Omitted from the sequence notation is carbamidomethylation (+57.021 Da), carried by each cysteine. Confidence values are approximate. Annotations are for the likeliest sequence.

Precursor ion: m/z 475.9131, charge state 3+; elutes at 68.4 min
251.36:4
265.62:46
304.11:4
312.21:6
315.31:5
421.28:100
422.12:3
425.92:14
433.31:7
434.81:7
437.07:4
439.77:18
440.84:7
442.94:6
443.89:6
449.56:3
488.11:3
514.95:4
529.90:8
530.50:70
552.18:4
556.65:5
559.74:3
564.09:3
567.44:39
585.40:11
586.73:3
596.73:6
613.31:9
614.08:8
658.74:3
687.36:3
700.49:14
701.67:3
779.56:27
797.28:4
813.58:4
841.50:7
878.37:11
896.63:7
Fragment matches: 265.62 (y4²⁺); 304.11 (y2); 421.28 (y7²⁺); 433.31 (y3); 439.77 (b8-H2O²⁺); 530.50 (y4); 567.44 (b5-H2O); 585.40 (b5); 779.56 (b7-H2O); 841.50 (y7); 896.63 (b8)
Match: EKEVVPDVPEER
Reliability: 90%
Elemental formula: C61H100N16O23; Monoisotopic mass: 1424.7147 Da; Matched intensity: 67%; Bonds covered: 4 of 11; Protein: Microtubule associated protein 1A (MAP1A, A0A3Q1M9Z4); Organism: Bos taurus

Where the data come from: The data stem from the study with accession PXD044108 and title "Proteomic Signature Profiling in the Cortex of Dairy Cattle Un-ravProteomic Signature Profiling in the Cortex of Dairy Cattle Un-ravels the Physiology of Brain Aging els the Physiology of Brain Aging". The sample under study is from Bos taurus. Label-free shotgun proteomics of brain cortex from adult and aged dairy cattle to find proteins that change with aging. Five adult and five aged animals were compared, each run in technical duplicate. Recorded for this sample: material: brain cortex; health: healthy; treatment: adult (7-12 years). Protein cleavage by trypsin. MS instrument: LTQ Orbitrap | fragmentation: CID. Fragment m/z values are accurate only to about 0.5.